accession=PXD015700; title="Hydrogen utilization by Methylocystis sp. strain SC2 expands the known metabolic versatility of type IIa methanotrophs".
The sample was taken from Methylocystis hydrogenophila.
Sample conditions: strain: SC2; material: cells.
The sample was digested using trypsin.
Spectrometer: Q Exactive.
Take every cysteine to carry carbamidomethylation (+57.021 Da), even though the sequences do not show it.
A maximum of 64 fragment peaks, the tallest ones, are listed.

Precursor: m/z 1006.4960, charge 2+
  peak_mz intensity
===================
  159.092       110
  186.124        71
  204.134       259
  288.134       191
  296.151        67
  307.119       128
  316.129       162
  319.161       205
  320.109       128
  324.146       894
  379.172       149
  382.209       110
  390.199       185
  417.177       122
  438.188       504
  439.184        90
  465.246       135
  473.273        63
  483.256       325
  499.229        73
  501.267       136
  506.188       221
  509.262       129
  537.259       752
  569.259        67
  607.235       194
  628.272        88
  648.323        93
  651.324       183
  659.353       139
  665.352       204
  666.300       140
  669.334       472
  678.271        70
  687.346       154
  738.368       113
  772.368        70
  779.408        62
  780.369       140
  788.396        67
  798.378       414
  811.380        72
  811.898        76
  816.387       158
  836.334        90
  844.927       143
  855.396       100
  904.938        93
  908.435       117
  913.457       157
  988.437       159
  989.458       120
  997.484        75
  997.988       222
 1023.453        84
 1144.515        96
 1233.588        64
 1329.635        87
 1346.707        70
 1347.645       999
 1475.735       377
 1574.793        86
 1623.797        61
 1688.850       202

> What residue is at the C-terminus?
K, that is, lysine.

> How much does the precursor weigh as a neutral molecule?
With 1.00728 as the proton mass, (m/z − 1.00728) × 2 = 2010.977 Da.

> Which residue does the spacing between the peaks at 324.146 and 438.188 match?
The match is asparagine (N): gap 114.042, residue mass 114.043.

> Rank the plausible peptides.
WHNVKPQVDEIEFADGK
Certainty: very high

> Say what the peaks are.
imm(W) = 159.09 | y2-18 = 186.12 | y2 = 204.13 | a2 = 296.15 | y3 = 319.16 | b2 = 324.15 | y4 = 390.20 | b3 = 438.19 | a4 = 509.26 | b4 = 537.26 | PQVDE internal = 569.26 | b5-17 = 648.32 | b5 = 665.35 | b12^2 = 738.37 | b13^2 = 811.90 | y15^2 = 844.93 | b15^2 = 904.94 | y8 = 908.44 | y16^2 = 913.46 | precursor-18^2 = 997.48 | precursor-17^2 = 997.99 | y9 = 1023.45 | y12 = 1347.65 | b12 = 1475.74 | y14 = 1574.79 | y15 = 1688.85

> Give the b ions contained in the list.
b2, b3, b4, b5, b12, b13 and b15.

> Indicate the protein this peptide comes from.
Adenosylhomocysteinase (ahcY, A0ABX6EJY7, Methylocystis rosea), residues 355 to 371.